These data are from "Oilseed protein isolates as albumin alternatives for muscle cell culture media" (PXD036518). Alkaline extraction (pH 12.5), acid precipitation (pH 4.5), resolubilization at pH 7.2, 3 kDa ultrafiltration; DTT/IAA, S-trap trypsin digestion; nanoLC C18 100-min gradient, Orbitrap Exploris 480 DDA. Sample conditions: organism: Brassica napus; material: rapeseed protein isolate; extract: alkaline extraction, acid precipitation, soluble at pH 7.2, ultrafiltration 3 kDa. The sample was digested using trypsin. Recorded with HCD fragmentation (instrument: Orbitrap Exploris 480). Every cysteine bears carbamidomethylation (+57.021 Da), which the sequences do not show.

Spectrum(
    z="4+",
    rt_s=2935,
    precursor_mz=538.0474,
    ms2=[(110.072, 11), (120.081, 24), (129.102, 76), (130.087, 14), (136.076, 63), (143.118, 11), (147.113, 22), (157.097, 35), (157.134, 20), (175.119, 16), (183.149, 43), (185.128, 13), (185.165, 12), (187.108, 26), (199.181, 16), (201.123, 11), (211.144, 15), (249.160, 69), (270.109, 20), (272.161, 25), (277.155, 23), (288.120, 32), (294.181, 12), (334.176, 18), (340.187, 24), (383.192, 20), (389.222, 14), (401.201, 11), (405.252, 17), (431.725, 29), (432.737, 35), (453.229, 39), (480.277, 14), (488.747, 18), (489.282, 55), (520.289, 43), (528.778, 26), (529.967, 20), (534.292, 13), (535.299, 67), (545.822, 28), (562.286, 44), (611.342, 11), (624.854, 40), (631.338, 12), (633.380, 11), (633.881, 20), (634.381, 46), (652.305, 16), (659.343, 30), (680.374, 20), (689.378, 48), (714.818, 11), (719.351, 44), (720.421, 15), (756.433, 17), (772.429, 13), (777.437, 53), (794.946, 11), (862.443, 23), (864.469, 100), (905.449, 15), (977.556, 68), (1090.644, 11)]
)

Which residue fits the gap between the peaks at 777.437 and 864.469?
Here the gap is 87.032, a match for serine (S) with its residue mass of 87.032.

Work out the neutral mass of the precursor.
2148.160 Da, calculated as (m/z − 1.00728) × 4.

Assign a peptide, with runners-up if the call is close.
1. LYGVEPIESAILSGGKPGPHK, 0.99

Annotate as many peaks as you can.
110.07: Imm-H, 129.10: y1-H2O, 130.09: y1-NH3, 136.08: Imm-Y, 147.11: y1, 157.10: int. GV, 157.13: int. AI-CO, 183.15: int. PI-CO, 185.13: int. AI, 201.12: int. LS, 211.14: int. PI, 249.16: a2, 270.11: int. ESA-H2O, 272.16: int. SAI, 277.16: b2, 288.12: int. ESA, 334.18: b3, 340.19: int. EPI, 383.19: int. GVEP, 389.22: y8++, 401.20: int. IESA, 432.74: y9++, 480.28: y10-H2O++, 489.28: y10++, 529.97: y16+++, 534.29: a5, 535.30: y5, 545.82: y11++, 562.29: b5, 611.34: int. PIESAI, 624.85: y13++, 659.34: b6, 680.37: y14-H2O++, 689.38: y14++, 720.42: y7, 772.43: b7, 777.44: y8, 864.47: y9, 977.56: y10, 1090.64: y11

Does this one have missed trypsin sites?
Zero.

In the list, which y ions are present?
y1, y5, y7, y8, y9, y10, y11, y13, y14 and y16.